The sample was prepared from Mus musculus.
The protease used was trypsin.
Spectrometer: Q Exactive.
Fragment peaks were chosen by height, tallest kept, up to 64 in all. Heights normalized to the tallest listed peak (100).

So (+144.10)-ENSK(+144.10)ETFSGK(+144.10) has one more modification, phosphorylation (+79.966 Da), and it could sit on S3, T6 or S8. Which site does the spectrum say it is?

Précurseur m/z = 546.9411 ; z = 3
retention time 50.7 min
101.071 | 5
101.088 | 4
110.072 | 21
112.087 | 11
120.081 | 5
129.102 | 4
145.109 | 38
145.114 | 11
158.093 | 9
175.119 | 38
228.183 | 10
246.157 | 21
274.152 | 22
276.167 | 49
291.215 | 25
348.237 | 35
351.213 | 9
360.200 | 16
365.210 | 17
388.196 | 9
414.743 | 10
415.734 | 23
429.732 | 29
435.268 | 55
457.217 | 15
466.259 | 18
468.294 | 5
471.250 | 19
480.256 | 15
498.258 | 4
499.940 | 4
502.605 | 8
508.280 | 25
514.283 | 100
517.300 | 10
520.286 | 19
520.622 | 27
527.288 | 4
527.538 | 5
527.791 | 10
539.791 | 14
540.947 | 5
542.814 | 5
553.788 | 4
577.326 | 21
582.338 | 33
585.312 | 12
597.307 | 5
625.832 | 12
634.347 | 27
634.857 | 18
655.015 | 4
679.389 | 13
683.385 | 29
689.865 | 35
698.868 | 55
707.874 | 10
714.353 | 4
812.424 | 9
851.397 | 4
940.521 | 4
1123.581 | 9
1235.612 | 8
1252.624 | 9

The modification resides on S3; written in full, (+144.10)-ENS(+79.97)K(+144.10)ETFSGK(+144.10). y7++ at 542.814, y5 at 683.385 and y6 at 812.424 can be explained by S3 but not by T6. Checked against y3 at 435.268, y4 at 582.338 and y5 at 683.385: S3 fits, no fit for S8.

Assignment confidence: near certain, 99%
Explained peaks:
120.081,imm(F)
145.109,cleaved tag
246.157,a1
274.152,b1
291.215,y1
348.237,y2
360.200,a2
365.210,b4-H3PO4++
388.196,b2
429.732,b5-H3PO4++
435.268,y3
457.217,b3-H3PO4
480.256,b6-H3PO4++
514.283,prec-H3PO4+++
542.814,y7++
553.788,b7-H3PO4++
577.326,y8-H3PO4++
582.338,y4
597.307,b8-H3PO4++
634.347,y9-H3PO4++
683.385,y5
812.424,y6